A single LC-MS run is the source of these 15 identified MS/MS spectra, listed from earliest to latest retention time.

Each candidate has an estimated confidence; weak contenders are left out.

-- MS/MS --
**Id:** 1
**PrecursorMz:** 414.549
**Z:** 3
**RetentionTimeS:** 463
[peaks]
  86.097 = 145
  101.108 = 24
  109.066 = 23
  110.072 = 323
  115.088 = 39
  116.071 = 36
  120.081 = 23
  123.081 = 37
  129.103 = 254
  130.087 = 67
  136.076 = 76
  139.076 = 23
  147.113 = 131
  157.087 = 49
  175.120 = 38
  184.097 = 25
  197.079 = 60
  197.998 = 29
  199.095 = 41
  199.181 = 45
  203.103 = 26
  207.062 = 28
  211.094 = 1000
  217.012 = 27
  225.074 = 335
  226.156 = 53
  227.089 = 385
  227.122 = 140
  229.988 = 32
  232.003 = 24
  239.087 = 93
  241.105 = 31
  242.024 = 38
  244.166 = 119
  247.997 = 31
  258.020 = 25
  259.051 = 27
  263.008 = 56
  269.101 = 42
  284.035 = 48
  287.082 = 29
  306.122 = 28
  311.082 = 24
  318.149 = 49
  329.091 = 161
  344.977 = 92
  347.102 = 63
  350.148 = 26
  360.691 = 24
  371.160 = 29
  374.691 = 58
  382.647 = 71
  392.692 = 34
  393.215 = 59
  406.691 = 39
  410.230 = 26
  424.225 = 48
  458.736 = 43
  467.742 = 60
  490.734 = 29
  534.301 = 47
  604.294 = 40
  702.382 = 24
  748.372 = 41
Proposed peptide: HM[+15.9949]REELVSPK 90%
Protein's organism: Nitrospira moscoviensis
What each peak is: imm L/I = 86.097; imm K = 101.108; imm H = 110.072; y1-H2O = 129.103; y1-NH3 = 130.087; y1 = 147.113; y2-H2O = 226.156; y2 = 244.166; b5++ = 350.148; prec-CH4SO+++ = 393.215; b6++ = 406.691; b8-H2O++ = 490.734; b6-CH4SO = 748.372

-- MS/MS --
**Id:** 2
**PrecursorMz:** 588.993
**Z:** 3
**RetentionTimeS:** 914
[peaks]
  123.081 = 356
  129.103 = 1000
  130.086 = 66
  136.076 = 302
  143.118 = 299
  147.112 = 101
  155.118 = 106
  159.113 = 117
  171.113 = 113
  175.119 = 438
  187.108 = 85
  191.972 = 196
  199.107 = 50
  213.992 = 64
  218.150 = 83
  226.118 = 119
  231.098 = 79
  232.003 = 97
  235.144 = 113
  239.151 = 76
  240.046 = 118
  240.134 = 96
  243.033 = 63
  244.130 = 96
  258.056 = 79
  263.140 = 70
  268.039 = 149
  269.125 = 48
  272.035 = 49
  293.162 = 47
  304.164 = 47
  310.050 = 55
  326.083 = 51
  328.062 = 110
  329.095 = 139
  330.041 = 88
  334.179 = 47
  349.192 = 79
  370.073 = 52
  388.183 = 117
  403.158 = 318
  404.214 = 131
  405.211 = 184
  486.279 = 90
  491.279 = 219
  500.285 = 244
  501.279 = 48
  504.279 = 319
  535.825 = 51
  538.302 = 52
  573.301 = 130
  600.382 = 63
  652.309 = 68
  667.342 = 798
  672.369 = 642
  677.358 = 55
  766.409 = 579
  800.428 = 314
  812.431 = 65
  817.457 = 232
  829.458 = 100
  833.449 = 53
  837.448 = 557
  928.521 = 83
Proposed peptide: VSLRTDQKAVYVTER 99%
Protein's organism: Nitrospira moscoviensis
What each peak is: imm Y = 136.076; int(AV-CO) = 143.118; a2 = 159.113; int(AV) = 171.113; y1 = 175.119; b2 = 187.108; int(TE) = 231.098; int(VY-CO) = 235.144; y4-NH3++ = 244.130; int(VY) = 263.140; y2 = 304.164; y5++ = 334.179; y3-NH3 = 388.183; y3 = 405.211; b9-H2O++ = 491.279; b9++ = 500.285; y4 = 504.279; y9-H2O++ = 538.302; y5 = 667.342; b6 = 672.369; y6 = 766.409; b7 = 800.428; y14++ = 833.449; y7 = 837.448; b8 = 928.521

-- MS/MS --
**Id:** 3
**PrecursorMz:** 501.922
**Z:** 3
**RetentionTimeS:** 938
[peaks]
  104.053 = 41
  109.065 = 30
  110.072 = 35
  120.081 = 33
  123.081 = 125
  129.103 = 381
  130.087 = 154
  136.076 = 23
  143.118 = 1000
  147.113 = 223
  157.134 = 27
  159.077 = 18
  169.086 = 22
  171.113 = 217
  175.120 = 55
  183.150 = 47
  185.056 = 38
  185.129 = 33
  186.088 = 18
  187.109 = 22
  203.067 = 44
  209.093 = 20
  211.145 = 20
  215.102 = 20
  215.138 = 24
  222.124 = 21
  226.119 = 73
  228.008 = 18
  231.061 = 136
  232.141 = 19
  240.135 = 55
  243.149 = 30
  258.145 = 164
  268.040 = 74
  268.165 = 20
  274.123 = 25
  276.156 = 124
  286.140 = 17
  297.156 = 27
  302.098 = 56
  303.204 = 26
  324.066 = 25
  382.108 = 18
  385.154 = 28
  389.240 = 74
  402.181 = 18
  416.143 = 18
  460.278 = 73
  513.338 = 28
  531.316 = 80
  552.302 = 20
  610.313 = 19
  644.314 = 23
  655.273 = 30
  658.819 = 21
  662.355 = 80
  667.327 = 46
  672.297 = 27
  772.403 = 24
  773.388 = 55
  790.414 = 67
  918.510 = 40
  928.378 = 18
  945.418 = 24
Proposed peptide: AVDDANKQMAALEK 99%
Protein's organism: Nitrospira moscoviensis
What each peak is: imm M = 104.053; y1-H2O = 129.103; y1-NH3 = 130.087; a2 = 143.118; y1 = 147.113; int(AL-CO) = 157.134; b2 = 171.113; int(AL) = 185.129; int(AN) = 186.088; int(VD-CO) = 187.109; int(DD-CO) = 203.067; int(VD) = 215.102; int(DD) = 231.061; a3 = 258.145; int(MAA) = 274.123; y2 = 276.156; b3 = 286.140; int(DDA) = 302.098; y3 = 389.240; int(QMAA) = 402.181; int(DDAN) = 416.143; y4 = 460.278; y5 = 531.316; y10++ = 552.302; y12-NH3++ = 658.819; y6 = 662.355; y12++ = 667.327; y7-H2O = 772.403; y7-NH3 = 773.388; y7 = 790.414; y8 = 918.510

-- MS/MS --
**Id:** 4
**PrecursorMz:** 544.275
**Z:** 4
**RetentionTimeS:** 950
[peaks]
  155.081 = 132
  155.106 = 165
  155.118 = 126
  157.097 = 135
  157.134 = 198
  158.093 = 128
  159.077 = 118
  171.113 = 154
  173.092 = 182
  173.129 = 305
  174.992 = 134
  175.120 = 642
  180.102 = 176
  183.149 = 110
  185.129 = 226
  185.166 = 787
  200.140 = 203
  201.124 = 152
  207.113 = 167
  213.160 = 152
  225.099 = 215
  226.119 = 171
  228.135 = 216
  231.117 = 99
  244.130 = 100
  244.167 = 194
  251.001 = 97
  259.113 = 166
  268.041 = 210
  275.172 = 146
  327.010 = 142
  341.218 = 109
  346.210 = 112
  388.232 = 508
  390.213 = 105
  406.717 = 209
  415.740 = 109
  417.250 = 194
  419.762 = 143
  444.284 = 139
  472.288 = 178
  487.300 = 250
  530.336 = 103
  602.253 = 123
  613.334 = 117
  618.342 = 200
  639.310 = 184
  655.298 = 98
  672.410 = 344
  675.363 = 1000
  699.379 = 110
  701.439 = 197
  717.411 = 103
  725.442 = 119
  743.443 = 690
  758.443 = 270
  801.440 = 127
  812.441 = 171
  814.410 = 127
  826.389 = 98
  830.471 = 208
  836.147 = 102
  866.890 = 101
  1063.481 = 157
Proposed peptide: LVSQRDDKFADSHGMVGVGR 90%
Protein's organism: Nitrospira moscoviensis
What each peak is: y1-NH3 = 158.093; y1 = 175.120; a2 = 185.166; b2 = 213.160; y4 = 388.232; y8++ = 406.717; y5 = 487.300; y6 = 618.342; y7 = 675.363; b6 = 699.379; b7 = 814.410

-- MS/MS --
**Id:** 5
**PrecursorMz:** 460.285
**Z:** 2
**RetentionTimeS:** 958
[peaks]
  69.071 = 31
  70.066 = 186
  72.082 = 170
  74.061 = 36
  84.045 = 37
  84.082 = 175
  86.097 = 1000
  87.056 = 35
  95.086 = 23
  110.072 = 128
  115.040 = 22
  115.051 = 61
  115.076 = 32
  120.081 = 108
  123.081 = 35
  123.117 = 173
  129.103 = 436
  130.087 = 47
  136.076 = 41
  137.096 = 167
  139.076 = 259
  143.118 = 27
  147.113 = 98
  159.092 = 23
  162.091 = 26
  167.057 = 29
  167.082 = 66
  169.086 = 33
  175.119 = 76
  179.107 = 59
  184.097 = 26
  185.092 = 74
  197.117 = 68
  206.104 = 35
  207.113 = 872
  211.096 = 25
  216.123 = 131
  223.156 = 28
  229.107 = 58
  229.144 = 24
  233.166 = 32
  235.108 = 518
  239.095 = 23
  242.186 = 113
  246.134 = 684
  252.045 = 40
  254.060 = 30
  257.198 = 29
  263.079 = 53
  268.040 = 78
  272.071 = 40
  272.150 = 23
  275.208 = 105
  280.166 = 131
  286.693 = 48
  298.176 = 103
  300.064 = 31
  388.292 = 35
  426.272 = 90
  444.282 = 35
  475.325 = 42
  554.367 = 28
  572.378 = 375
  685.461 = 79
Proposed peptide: SFIPSLKK 99%
Protein's organism: Nitrospira moscoviensis
What each peak is: imm P = 70.066; imm K-NH3 = 84.082; imm L/I = 86.097; imm F = 120.081; y1-H2O = 129.103; y1-NH3 = 130.087; y1 = 147.113; int(PS-H2O) = 167.082; int(PS) = 185.092; a2 = 207.113; b2 = 235.108; int(LK) = 242.186; y2-H2O = 257.198; y2 = 275.208; int(IPS-H2O) = 280.166; y5++ = 286.693; int(IPS) = 298.176; y3 = 388.292; int(PSLK) = 426.272; y4 = 475.325; y5-H2O = 554.367; y5 = 572.378; y6 = 685.461

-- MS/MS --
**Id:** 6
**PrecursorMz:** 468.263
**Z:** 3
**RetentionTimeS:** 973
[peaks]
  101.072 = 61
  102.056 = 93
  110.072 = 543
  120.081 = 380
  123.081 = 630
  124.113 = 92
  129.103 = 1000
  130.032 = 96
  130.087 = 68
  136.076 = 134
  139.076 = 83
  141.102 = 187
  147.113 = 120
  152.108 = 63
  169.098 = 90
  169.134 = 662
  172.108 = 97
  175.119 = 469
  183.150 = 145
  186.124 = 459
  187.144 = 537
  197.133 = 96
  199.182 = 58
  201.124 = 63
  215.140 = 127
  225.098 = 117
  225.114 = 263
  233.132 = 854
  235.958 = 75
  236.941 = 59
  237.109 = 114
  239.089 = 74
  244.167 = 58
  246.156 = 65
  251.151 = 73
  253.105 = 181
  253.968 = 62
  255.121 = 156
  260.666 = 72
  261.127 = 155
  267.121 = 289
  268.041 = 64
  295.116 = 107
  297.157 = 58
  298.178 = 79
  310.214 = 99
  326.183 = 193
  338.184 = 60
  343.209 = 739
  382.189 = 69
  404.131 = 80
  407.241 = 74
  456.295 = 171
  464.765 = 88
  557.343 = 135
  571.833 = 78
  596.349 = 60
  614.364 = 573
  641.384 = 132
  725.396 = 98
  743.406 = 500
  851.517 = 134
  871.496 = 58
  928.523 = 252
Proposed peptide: M[+15.9949]ITLGKEGTLPAR 99%
Protein's organism: Nitrospira moscoviensis
What each peak is: imm E = 102.056; y3++ = 172.108; y1 = 175.119; a2 = 233.132; y2 = 246.156; b2 = 261.127; b3-CH4SO = 298.178; y3-NH3 = 326.183; y3 = 343.209; y4 = 456.295; y9++ = 464.765; y5 = 557.343; y11++ = 571.833; y6-H2O = 596.349; y6 = 614.364; y7-H2O = 725.396; y7 = 743.406; y8 = 871.496; y9 = 928.523

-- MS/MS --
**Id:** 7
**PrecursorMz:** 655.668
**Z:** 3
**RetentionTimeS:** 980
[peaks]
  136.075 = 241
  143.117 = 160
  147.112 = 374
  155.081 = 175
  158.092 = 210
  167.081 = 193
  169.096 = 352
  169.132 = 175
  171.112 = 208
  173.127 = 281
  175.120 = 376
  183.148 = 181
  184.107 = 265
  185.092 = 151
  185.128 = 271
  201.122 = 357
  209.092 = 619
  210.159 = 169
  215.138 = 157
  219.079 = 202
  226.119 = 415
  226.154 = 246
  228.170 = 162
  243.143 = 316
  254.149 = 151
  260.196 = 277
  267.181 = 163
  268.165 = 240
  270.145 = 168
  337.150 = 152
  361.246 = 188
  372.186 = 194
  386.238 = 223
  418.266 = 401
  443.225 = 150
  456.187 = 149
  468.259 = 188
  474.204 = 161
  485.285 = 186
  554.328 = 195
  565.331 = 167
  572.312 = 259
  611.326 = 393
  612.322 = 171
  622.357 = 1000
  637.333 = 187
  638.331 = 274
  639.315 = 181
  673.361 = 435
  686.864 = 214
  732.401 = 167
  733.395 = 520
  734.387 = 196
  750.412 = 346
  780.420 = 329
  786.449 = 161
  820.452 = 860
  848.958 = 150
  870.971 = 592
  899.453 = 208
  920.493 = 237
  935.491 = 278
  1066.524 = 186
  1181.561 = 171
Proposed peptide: NKENKAVDMNAQGFGTLK 99%
Protein's organism: Nitrospira moscoviensis
What each peak is: y1 = 147.112; y4-NH3++ = 201.122; b2-NH3 = 226.119; b2 = 243.143; y2 = 260.196; y3 = 361.246; b3 = 372.186; y4 = 418.266; int(ENKA) = 443.225; y5 = 565.331; y6 = 622.357; y7-H2O = 732.401; y7-NH3 = 733.395; y7 = 750.412; b8 = 899.453; y9 = 935.491; y10 = 1066.524; y11 = 1181.561

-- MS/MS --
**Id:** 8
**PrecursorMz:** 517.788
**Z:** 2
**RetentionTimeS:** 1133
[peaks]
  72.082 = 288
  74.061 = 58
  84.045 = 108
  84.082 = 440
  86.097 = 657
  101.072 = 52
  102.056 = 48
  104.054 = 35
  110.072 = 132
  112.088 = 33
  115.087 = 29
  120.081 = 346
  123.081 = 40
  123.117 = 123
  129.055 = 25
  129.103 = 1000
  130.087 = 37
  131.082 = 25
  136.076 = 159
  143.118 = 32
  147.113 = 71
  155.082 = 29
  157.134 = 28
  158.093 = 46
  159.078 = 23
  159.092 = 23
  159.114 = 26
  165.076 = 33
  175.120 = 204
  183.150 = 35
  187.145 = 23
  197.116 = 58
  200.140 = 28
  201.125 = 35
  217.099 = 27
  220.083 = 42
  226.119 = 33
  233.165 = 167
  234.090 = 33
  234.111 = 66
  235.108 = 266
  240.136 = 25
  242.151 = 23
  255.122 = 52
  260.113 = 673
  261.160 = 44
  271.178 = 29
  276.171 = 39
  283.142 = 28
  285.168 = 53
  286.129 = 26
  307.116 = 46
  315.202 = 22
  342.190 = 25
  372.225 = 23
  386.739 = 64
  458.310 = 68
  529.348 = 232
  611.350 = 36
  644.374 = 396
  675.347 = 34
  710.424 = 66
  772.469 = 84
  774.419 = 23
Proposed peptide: FIVGVM[+15.9949]GPAK 95%
Protein's organism: Nitrospira moscoviensis
What each peak is: imm V = 72.082; imm K-NH3 = 84.082; imm L/I = 86.097; imm M = 104.054; imm F = 120.081; y1-H2O = 129.103; y1-NH3 = 130.087; y1 = 147.113; y2-H2O = 200.140; y2-NH3 = 201.125; int(GPA) = 226.119; a2 = 233.165; b2 = 261.160; y3 = 315.202; y4 = 372.225; y7-CH4SO = 611.350; y7 = 675.347; y8-CH4SO = 710.424; y8 = 774.419

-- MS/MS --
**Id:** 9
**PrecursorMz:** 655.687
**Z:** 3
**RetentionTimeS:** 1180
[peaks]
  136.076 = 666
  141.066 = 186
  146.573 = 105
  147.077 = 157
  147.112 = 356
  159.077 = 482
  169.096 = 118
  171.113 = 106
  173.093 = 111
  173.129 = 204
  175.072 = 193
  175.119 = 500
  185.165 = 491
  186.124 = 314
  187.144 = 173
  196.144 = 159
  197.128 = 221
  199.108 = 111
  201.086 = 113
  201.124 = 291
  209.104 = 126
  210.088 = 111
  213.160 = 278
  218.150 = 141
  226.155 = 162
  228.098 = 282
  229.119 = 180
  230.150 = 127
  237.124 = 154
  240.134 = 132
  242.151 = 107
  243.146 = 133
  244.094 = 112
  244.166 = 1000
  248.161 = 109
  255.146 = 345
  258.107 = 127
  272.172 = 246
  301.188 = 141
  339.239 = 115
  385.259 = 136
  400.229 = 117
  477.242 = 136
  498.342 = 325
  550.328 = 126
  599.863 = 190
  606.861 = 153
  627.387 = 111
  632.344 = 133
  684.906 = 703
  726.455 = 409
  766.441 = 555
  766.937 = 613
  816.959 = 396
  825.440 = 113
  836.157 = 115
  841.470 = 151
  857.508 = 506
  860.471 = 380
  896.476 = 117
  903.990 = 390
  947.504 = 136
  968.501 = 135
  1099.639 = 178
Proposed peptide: ASSSTYGVSRKDVELLPR 99%
Protein's organism: Nitrospira moscoviensis
What each peak is: imm Y = 136.076; b2-H2O = 141.066; int(SS-CO) = 147.077; b2 = 159.077; int(SS) = 175.072; y1 = 175.119; int(VE-CO) = 201.124; b3-H2O = 228.098; int(VE) = 229.119; y2-NH3 = 255.146; y2 = 272.172; y3 = 385.259; int(RKD) = 400.229; y4 = 498.342; y10++ = 606.861; y5 = 627.387; y12++ = 684.906; y6 = 726.455; y13++ = 766.441; y13++ isotope = 766.937; y14++ = 816.959; y7 = 841.470; y15++ = 860.471; y16++ = 903.990; y17++ = 947.504

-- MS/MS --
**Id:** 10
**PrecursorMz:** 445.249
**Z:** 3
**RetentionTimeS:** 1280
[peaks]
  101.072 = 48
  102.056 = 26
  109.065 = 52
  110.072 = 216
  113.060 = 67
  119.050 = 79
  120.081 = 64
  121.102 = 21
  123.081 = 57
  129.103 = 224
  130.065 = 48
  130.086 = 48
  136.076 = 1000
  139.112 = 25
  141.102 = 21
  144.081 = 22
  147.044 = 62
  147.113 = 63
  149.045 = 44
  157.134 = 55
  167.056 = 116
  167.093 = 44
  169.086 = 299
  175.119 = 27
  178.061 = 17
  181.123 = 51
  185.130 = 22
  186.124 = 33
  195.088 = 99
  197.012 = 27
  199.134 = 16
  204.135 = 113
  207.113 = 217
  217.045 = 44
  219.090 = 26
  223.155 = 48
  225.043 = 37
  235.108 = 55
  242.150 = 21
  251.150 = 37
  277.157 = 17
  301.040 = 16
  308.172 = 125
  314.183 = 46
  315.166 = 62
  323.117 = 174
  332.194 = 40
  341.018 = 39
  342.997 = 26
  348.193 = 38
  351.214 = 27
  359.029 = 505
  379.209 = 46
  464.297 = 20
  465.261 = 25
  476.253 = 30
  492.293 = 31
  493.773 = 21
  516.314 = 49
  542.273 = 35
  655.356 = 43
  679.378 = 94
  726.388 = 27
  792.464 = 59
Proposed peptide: YALGHIYALQGK 99%
Protein's organism: Nitrospira moscoviensis
What each peak is: imm Q = 101.072; imm H = 110.072; y1-H2O = 129.103; y1-NH3 = 130.086; imm Y = 136.076; y1 = 147.113; int(AL-CO) = 157.134; int(GH-CO) = 167.093; int(AL) = 185.130; y2-H2O = 186.124; int(GH) = 195.088; y2 = 204.135; a2 = 207.113; int(HI-CO) = 223.155; b2 = 235.108; int(LQ) = 242.150; int(HI) = 251.150; int(IY) = 277.157; int(LGH) = 308.172; y3-H2O = 314.183; y3-NH3 = 315.166; y3 = 332.194; b3 = 348.193; int(ALGH) = 379.209; y8++ = 465.261; int(YALQ) = 476.253; y9++ = 493.773; y5 = 516.314; b5 = 542.273; b6 = 655.356; y6 = 679.378; y7 = 792.464

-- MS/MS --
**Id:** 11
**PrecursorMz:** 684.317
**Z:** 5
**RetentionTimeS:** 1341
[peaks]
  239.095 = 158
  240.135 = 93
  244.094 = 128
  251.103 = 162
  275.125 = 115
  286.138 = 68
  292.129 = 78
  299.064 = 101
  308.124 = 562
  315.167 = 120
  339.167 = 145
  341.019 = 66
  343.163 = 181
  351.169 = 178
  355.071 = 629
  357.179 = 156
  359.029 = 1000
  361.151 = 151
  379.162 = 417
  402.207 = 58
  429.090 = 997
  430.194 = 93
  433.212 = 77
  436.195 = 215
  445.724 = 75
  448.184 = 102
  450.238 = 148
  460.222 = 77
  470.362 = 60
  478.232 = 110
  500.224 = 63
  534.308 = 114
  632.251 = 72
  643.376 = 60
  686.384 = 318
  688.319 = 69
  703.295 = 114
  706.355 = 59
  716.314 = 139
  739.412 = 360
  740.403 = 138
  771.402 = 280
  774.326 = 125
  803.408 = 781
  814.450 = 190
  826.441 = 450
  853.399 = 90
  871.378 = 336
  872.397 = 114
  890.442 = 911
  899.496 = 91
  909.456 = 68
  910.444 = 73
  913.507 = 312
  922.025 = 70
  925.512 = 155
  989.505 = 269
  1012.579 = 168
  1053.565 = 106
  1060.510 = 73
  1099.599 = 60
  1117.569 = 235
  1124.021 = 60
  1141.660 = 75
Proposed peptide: TKHQLDEEASFDRFLQGDETAGAPAASDHHH 90%
Protein's organism: Nitrospira moscoviensis
What each peak is: y2-H2O = 275.125; y3 = 430.194; y8++ = 436.195; b4-NH3 = 478.232; y10++ = 500.224; y5 = 632.251; y6 = 703.295; b6-NH3 = 706.355; y7 = 774.326; y8 = 871.378; b15++ = 909.456; b19++ = 1124.021
Likely also present: SYGAVSPGDLVM[+15.9949]R/2 at m/z 684.34, with b2 = 251.103; b3 = 308.124; b4 = 379.162; y4 = 534.308; y7 = 803.408; y8 = 890.442; y9 = 989.505; y11 = 1117.569

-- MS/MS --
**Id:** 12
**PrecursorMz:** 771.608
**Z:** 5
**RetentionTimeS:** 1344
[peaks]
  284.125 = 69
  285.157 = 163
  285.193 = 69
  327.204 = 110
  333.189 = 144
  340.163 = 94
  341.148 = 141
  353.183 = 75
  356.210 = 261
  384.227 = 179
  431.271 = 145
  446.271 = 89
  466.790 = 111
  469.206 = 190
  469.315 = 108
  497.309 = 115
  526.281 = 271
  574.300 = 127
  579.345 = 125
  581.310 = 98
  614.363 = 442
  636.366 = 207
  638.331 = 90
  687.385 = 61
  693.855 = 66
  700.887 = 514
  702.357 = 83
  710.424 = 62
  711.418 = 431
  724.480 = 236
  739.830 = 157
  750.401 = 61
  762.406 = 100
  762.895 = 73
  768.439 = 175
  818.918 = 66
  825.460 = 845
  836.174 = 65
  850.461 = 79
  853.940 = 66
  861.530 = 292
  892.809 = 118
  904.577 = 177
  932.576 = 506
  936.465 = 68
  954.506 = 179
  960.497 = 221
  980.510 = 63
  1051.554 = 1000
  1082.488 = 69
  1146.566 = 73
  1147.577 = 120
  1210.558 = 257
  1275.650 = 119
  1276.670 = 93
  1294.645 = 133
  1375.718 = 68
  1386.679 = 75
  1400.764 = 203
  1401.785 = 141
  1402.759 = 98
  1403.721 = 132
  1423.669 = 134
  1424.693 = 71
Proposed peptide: RVEILLHAPQNEPPASVDRPQQAQQPEGGPPAISAR 90%
Protein's organism: Nitrospira moscoviensis
What each peak is: int(PEG) = 284.125; y3 = 333.189; int(PQN) = 340.163; int(NEP) = 341.148; int(PPAS) = 353.183; y7++ = 356.210; b7++ = 431.271; y4 = 446.271; b8++ = 466.790; int(PQNE) = 469.206; y11++ = 526.281; b10++ = 579.345; y12-H2O++ = 581.310; y6 = 614.363; b11++ = 636.366; b12++ = 700.887; y7 = 711.418; b6 = 724.480; y8 = 768.439; y9 = 825.460; b7 = 861.530; a8 = 904.577; b8 = 932.576; y10 = 954.506; y11 = 1051.554; b12 = 1400.764

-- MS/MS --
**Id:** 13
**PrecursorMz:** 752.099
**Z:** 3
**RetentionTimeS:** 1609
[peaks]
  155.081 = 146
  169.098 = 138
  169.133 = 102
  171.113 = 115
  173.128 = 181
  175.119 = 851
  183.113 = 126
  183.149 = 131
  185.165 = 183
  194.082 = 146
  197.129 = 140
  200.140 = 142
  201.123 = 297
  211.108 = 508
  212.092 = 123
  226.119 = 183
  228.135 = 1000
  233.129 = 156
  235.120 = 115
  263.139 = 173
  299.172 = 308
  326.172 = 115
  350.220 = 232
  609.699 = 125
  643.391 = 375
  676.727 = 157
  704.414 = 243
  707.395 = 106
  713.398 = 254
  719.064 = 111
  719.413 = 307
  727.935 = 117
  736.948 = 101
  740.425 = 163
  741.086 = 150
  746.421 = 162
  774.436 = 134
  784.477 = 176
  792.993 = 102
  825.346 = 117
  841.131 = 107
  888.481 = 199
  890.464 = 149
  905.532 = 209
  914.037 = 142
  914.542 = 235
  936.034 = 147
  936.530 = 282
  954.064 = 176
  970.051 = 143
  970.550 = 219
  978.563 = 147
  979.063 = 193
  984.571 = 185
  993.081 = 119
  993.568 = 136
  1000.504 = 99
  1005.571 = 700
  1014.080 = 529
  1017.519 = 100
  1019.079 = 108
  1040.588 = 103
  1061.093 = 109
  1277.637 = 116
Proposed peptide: VQAENQLSVLVGRRPFAITR 90%
Protein's organism: Nitrospira moscoviensis
What each peak is: int(LS-CO) = 173.128; y1 = 175.119; int(LS-H2O) = 183.113; a2 = 200.140; int(LS) = 201.123; b2-NH3 = 211.108; b2 = 228.135; b3 = 299.172; y6 = 704.414; y13-NH3++ = 727.935; prec-NH3+++ = 746.421; y14-NH3++ = 784.477; y14++ = 792.993; y16-NH3++ = 905.532; y16++ = 914.037; y16++ isotope = 914.542; y17-NH3++ = 970.051; y17-NH3++ isotope = 970.550; y17++ = 978.563; y17++ isotope = 979.063; y18-NH3++ = 1005.571; y18++ = 1014.080; b19++ = 1040.588

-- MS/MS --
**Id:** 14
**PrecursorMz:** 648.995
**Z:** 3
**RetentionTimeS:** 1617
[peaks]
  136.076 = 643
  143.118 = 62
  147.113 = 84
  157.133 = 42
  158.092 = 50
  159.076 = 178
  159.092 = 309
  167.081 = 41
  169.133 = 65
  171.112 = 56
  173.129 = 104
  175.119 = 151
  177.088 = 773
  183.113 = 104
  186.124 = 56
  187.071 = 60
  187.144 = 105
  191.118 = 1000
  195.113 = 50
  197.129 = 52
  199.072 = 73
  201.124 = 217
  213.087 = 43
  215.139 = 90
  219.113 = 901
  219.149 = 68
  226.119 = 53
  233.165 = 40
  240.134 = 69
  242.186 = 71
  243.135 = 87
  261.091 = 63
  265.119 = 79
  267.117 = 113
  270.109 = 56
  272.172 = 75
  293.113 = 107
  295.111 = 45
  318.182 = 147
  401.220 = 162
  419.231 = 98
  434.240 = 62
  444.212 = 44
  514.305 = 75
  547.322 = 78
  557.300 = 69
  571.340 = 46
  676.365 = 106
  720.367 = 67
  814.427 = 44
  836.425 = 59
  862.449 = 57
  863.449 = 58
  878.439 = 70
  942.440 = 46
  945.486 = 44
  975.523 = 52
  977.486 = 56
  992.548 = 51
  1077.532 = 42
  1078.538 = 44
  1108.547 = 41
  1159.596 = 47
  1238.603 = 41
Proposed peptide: AFVTLKEGEKLEMYESA 90%
Protein's organism: Nitrospira moscoviensis
What each peak is: imm Y = 136.076; y2-H2O = 159.076; int(VT-CO) = 173.129; y2 = 177.088; int(VT-H2O) = 183.113; int(EG) = 187.071; int(TL-CO) = 187.144; a2 = 191.118; int(TL-H2O) = 197.129; int(VT) = 201.124; int(TL) = 215.139; b2 = 219.113; int(LK) = 242.186; int(LE) = 243.135; int(EM) = 261.091; int(YE-CO) = 265.119; int(MY-CO) = 267.117; int(YE) = 293.113; int(MY) = 295.111; b3 = 318.182; b4-H2O = 401.220; b4 = 419.231; int(KEGE) = 444.212; b5-H2O = 514.305; b9 = 975.523
Likely also present: FATNWELSTAR/2 at m/z 648.32, with y1 = 175.119; y4 = 434.240; y5 = 547.322; y6 = 676.365; y7 = 862.449; y9 = 1077.532

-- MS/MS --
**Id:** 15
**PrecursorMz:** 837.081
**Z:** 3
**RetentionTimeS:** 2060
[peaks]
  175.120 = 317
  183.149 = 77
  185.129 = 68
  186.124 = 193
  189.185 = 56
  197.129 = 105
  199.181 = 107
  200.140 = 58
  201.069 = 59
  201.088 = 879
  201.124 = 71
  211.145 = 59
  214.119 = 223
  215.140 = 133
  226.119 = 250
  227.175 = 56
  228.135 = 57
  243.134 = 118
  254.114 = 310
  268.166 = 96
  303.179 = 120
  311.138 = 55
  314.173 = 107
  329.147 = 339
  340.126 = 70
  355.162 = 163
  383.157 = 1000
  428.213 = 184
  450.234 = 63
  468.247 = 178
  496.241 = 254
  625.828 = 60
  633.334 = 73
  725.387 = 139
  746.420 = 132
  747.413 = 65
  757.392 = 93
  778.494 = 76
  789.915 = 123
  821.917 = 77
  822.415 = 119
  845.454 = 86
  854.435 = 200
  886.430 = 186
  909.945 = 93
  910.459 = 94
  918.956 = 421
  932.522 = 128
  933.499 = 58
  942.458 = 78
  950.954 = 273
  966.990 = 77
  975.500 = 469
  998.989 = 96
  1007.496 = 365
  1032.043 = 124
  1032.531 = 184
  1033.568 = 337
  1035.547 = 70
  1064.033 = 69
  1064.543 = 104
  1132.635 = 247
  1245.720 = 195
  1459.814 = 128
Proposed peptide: [-17.0265]-QAAEILEEEAKRANM[+15.9949]FYVNQR 90%
Protein's organism: Nitrospira moscoviensis
What each peak is: y1 = 175.120; a3 = 226.119; b3 = 254.114; y2 = 303.179; int(AEI) = 314.173; a4 = 355.162; b4 = 383.157; a5 = 468.247; b5 = 496.241; y12-CH4SO++ = 725.387; y12++ = 757.392; y13-CH4SO++ = 789.915; y13++ = 821.917; y13++ isotope = 822.415; y14-CH4SO++ = 854.435; y14++ = 886.430; y15-CH4SO++ = 918.956; y15++ = 950.954; y16-CH4SO++ = 975.500; y16-NH3++ = 998.989; y16++ = 1007.496; y17-CH4SO++ = 1032.043; y17++ = 1064.033; y17++ isotope = 1064.543

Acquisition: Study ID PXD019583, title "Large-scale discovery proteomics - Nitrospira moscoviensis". The sample under study is from Nitrospira moscoviensis. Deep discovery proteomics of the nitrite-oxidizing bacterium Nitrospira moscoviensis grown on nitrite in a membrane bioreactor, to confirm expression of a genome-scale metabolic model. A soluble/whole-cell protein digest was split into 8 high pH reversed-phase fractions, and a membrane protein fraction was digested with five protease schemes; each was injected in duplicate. The sample: strain: M-1; genome: NZ_CP011801.1; material: cells; medium: NOB mineral salts medium with nitrite; setting: membrane bioreactor, steady state; extract: membrane protein fraction (DDM solubilised). The proteins underwent trypsin digestion. Data were collected on Q Exactive.